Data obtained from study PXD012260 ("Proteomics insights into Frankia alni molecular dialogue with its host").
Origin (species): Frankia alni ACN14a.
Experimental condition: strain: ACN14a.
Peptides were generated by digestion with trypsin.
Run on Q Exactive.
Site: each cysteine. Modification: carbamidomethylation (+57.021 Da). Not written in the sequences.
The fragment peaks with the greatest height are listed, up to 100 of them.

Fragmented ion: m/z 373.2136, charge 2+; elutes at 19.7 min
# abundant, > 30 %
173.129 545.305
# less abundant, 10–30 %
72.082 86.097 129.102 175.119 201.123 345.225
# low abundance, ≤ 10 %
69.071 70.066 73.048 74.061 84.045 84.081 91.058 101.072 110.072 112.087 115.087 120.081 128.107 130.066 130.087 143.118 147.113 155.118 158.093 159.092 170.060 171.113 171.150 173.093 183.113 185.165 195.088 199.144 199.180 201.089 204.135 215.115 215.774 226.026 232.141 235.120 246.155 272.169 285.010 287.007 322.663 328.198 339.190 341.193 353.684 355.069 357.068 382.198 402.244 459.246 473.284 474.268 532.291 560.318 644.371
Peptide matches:
  TVAELGR, 98%
Monoisotopic mass: 744.4130 Da | Precursor mass error: -0.5 ppm | Matched intensity: 69% | Backbone bonds with an ion: 6 of 6 | Source protein: Clavaldehyde dehydrogenase (cad, Q0RGK7) | Protein positions: 74-80 | Order not fixed by the main ion series: none
Explained peaks: {"72.08": "imm. V", "74.06": "a1", "84.05": "imm. E-H2O", "86.10": "imm. L/I", "112.09": "imm. R-NH3", "143.12": "internal VA-CO", "158.09": "y1-NH3", "171.11": "internal VA", "173.09": "internal AE-CO", "173.13": "a2", "175.12": "y1", "183.11": "b2-H2O", "201.09": "internal AE", "201.12": "b2", "215.12": "y2-NH3", "232.14": "y2", "328.20": "y3-NH3", "345.23": "y3", "474.27": "y4", "545.31": "y5", "644.37": "y6"}